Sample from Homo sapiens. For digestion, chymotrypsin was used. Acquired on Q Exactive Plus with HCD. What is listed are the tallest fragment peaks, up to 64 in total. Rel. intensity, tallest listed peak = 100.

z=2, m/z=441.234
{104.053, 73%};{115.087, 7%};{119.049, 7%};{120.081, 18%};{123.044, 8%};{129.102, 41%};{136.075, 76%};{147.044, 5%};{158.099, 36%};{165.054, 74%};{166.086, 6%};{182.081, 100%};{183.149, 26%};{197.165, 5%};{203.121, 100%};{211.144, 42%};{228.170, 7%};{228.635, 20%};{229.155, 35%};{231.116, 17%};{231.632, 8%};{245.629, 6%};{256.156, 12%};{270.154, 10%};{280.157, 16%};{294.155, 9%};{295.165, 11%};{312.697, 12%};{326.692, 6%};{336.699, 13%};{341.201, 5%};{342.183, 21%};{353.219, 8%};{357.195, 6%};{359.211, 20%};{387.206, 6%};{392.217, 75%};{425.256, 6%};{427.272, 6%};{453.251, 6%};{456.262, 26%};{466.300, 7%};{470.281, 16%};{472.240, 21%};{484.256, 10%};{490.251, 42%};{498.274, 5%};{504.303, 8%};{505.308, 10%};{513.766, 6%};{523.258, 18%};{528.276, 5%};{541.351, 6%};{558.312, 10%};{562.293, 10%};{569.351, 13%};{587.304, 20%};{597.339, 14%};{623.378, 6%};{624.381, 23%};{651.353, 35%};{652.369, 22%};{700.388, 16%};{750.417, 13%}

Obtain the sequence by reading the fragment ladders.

The 2+ precursor at m/z 441.234 corresponds to a neutral mass of 880.453 Da.

The y ladder begins at 19.018 (water plus a proton) and is read from the C-terminus:
y1 182.081: +163.063 = Y
y2 295.165: +113.084 = L/I
y3 392.217: +97.052 = P
y4 523.258: +131.041 = M
y5 651.353: +128.095 = K
y6 750.417: +99.064 = V
Mass difference, last y ion to MH+: 131.04 = M

b series (read from the N-terminus; start 1.007, a proton):
b2 231.116: +230.109 = possibly E + T, or M + V
b3 359.211: +128.095 = K
b4 490.251: +131.040 = M
b5 587.304: +97.053 = P
b6 700.388: +113.084 = L/I
From the last b ion up to MH+ less water: 163.06 = Y

The matched peptide reads MVKMPLY and has a calculated mass of 880.455 Da. Note that the steps do not separate L from I.

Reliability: 99%
Peak annotations: imm M at 104.053 | imm Y at 136.075 | y1 at 182.081 | PL-CO internal at 183.149 | a2 at 203.121 | PL internal at 211.144 | VK internal at 228.170 | b2 at 231.116 | b4++ at 245.629 | b5++ at 294.155 | y2 at 295.165 | b3-H2O at 341.201 | b3-NH3 at 342.183 | KMP internal at 357.195 | b3 at 359.211 | y3 at 392.217 | VKMP internal at 456.262 | KMPL internal at 470.281 | b4-H2O at 472.240 | b4 at 490.251 | y4 at 523.258 | b5 at 587.304 | y5 at 651.353 | b6 at 700.388 | y6 at 750.417